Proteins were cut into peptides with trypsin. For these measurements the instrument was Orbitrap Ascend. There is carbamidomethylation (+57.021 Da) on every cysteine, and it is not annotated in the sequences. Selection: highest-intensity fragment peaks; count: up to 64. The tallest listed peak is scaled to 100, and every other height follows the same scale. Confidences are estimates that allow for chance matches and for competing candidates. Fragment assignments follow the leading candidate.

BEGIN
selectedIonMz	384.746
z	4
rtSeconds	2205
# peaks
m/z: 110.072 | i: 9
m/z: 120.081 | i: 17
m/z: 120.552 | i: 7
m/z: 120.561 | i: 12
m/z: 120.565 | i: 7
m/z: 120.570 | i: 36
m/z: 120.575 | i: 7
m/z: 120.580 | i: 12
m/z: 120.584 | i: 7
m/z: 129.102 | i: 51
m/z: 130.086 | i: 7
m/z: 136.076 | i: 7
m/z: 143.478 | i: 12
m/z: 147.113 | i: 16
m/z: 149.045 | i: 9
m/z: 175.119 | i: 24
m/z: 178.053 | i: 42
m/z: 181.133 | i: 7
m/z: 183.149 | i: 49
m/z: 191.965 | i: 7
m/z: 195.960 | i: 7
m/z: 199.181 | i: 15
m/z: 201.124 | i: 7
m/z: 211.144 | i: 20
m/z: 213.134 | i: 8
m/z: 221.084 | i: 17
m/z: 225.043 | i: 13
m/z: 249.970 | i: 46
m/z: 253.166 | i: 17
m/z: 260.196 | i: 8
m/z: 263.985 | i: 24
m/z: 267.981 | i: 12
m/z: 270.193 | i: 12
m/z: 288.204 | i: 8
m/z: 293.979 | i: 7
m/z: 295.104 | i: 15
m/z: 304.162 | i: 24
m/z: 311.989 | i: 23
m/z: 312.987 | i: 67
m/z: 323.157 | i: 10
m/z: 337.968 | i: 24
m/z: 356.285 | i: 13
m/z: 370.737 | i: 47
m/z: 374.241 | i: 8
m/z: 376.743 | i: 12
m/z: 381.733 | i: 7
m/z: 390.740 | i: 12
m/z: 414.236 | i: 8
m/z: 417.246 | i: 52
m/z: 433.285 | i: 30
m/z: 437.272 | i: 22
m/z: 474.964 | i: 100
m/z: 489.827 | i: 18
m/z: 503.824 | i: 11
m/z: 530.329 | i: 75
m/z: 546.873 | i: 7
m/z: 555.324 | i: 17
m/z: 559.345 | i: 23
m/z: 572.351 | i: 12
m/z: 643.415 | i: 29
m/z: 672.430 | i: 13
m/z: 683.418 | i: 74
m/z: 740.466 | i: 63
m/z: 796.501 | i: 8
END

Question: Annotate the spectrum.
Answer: [(175.12, "y1"), (304.16, "y2"), (417.25, "y3"), (530.33, "y4"), (643.42, "y5"), (740.47, "y6"), (370.74, "y6^2+"), (437.27, "y11^3+"), (474.96, "y12^3+"), (796.50, "b7"), (503.82, "b9^2+"), (672.43, "b12-H2O^2+"), (199.18, "a2"), (414.24, "int PTSK")]

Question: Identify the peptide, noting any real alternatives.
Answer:
1. ILRPTSKPILIER | 99%

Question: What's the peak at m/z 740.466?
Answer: The ion observed at m/z 740.466 is y6. It represents the last 6 residues (PILIER), charge 1+.

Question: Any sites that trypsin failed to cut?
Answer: Missed cleavages: none.

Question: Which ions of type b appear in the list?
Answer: b7 and b9.